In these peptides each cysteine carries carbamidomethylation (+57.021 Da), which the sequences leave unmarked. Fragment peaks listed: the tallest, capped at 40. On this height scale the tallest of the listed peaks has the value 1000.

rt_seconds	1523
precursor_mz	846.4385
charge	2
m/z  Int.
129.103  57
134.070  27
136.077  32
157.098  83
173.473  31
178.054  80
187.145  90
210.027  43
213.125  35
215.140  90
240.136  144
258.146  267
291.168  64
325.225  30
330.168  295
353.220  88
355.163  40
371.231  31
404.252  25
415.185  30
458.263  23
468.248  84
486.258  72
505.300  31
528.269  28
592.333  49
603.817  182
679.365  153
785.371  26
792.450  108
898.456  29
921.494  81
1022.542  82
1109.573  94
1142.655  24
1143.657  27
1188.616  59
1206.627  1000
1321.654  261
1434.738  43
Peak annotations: 129.103 a2 | 157.098 b2 | 187.145 internal TL-CO | 215.140 internal TL | 240.136 b3-H2O | 258.146 b3 | 291.168 y3 | 330.168 internal TLD | 353.220 b4-H2O | 371.231 b4 | 404.252 y4 | 415.185 internal PSTE | 458.263 a5 | 468.248 b5-H2O | 486.258 b5 | 505.300 y5 | 528.269 internal PSTEI | 592.333 y6 | 603.817 y12^2 | 679.365 y7 | 792.450 y8 | 921.494 y9 | 1022.542 y10 | 1109.573 y11 | 1188.616 y12-H2O | 1206.627 y12 | 1321.654 y13 | 1434.738 y14
Shortlist:
  GVTLDPSTEISSTIGSK (prob. 99%)
Calculated monoisotopic mass: 1690.8625 Da | Intensity explained: 89% | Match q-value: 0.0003 | From protein: LL-diaminopimelate aminotransferase (dapC, Q1Q3U7) | Residues: 88-104 | Protein's organism: Kuenenia stuttgartiensis | Precursor neutral mass: 1690.862 Da

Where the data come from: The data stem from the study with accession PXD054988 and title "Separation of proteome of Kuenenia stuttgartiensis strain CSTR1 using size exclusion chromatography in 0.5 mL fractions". Taxon: Candidatus Kuenenia stuttgartensis. Sample conditions: run type: fraction series; strain: CSTR1; material: cell extract; extract: size exclusion fraction F18 (0.5 mL); fraction: F18. Protease for the digest: trypsin. Instrument = Orbitrap Fusion; fragmentation = HCD.